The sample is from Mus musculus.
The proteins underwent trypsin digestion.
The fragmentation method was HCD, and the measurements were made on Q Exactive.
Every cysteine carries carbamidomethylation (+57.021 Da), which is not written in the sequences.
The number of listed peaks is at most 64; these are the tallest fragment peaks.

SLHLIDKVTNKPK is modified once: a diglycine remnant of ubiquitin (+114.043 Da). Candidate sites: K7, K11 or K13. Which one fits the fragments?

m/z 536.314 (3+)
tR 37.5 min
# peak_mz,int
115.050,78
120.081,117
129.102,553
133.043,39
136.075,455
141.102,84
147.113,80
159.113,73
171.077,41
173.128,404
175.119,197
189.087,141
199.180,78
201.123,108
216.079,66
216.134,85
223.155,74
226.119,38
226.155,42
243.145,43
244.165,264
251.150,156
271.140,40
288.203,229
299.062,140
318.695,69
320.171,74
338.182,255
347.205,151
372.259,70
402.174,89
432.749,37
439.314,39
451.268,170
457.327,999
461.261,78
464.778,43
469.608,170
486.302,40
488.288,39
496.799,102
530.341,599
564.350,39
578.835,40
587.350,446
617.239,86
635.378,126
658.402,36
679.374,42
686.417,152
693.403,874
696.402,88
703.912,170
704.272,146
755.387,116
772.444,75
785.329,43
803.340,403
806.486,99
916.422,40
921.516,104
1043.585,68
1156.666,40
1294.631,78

y5 at 587.350, y6 at 686.417 and b7 at 921.516 can be matched with the modification on K7, but not with it on K11. It is K7, and not K13, that fits y2 at 244.165, y5 at 587.350 and y6 at 686.417. The residue carrying it is K7: SLHLIDK(+114.04)VTNKPK.

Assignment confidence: 99%
Peak annotations:
mz,ion
129.102,y1-H2O
147.113,y1
173.128,a2
201.123,b2
226.155,y2-H2O
244.165,y2
320.171,b3-H2O
338.182,b3
372.259,y3
451.268,b4
461.261,b7++
464.778,y7++
469.608,y11+++
486.302,y4
564.350,b5
578.835,y9++
587.350,y5
635.378,y10++
679.374,b6
686.417,y6
703.912,y11++
921.516,b7
1043.585,y8
1156.666,y9